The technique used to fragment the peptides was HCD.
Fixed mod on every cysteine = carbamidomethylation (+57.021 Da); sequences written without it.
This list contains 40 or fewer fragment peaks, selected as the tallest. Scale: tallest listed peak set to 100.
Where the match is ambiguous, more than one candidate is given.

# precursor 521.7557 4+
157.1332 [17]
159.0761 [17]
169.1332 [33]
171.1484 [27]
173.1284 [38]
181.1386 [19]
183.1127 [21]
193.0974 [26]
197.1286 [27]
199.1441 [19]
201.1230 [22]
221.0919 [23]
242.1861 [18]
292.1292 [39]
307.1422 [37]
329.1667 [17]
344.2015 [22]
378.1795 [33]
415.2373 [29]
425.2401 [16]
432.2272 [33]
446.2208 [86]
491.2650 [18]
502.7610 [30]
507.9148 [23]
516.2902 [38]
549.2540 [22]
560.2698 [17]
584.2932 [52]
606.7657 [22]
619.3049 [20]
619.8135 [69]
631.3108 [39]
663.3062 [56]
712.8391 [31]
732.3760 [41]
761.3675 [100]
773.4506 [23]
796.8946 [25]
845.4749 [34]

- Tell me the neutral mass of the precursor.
  2082.994 Da. Working: subtract the proton mass 1.00728 from the m/z, then multiply by 4.

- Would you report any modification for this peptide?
  No.

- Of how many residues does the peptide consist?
  Length: 19 residues.

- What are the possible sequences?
  ISAGYAPVLDCHTAHIACK (confidence 99%)

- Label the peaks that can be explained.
  y2 = 307.14, y3 = 378.18, y4 = 491.27, y9(2+) = 549.25, y10(2+) = 606.77, y11(2+) = 663.31, y12(2+) = 712.84, y13(2+) = 761.37, y13(3+) = 507.91, b2 = 201.12, b2-18 = 183.11, a2 = 173.13, int. AGY = 292.13, int. PVLD = 425.24

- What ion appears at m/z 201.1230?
  m/z 201.1230 is assigned as b2, that is, the first 2 residues (IS), charge 1+.

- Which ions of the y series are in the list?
  y2, y3, y4, y9, y10, y11, y12 and y13.

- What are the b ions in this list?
  b2.

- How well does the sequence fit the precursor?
  The deviation from the calculated m/z of 521.7568 is -2.0 ppm.